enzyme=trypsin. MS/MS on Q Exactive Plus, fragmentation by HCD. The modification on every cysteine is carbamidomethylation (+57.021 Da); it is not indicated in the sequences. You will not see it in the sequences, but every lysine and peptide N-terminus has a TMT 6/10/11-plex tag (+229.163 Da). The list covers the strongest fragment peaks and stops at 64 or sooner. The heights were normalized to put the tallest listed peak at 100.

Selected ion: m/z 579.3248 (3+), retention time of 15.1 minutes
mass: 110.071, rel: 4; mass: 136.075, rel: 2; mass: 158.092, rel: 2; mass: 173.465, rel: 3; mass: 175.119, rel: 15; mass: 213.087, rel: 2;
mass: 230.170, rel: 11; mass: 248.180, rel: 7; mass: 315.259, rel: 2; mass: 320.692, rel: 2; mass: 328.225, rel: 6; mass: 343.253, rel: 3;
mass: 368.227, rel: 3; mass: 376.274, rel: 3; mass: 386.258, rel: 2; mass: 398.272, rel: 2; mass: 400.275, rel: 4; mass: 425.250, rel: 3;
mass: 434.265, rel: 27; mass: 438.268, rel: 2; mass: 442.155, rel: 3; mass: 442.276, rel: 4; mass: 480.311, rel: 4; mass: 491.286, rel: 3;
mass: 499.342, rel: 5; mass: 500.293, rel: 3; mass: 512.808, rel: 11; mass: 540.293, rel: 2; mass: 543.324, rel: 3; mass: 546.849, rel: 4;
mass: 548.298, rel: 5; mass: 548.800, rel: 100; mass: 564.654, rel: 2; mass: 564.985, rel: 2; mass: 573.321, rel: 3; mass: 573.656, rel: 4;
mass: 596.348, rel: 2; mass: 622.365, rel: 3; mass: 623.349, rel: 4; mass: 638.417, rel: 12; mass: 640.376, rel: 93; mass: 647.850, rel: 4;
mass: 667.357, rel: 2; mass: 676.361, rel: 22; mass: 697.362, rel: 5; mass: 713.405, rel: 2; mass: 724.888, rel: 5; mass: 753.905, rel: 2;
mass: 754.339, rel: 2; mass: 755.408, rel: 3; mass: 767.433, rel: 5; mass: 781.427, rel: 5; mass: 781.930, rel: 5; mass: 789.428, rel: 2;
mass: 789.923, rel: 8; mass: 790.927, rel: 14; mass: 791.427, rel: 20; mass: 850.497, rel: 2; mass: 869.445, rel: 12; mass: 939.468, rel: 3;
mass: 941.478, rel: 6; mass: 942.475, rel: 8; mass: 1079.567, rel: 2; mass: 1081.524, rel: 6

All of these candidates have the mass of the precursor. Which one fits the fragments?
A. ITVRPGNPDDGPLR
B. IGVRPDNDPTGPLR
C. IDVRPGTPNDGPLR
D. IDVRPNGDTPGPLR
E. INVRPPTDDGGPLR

Answer: B
Tally of matched b and y ions: 8 for A, 20 for B, 10 for C, 13 for D and 8 for E.

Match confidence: firm, 99%
Fragment ions: 175.119 y1, 442.276 y4, 543.324 y5, 640.376 y6, 320.692 y6^2+, 755.408 y7, 869.445 y8, 1081.524 y10, 697.362 y13^2+, 343.253 b1, 400.275 b2, 499.342 b3, 328.225 b4^2+, 434.265 b6^2+, 491.286 b7^2+, 548.800 b8^2+, 647.850 b10^2+, 676.361 b11^2+, 724.888 b12^2+, 781.427 b13^2+, 158.092 y1-NH3, 368.227 y3-NH3, 425.250 y4-NH3, 622.365 y6-H2O, 623.349 y6-NH3, 638.417 b4-NH3, 850.497 b6-NH3, 1079.567 b8-NH3, 667.357 b11-H2O^2+, 315.259 a1, 573.321 precursor-H2O^3+, 213.087 PD internal, 442.155 PDND internal, 230.170 intact tag, 573.656 precursor-H2O^3+ iso1, 781.930 b13^2+ iso1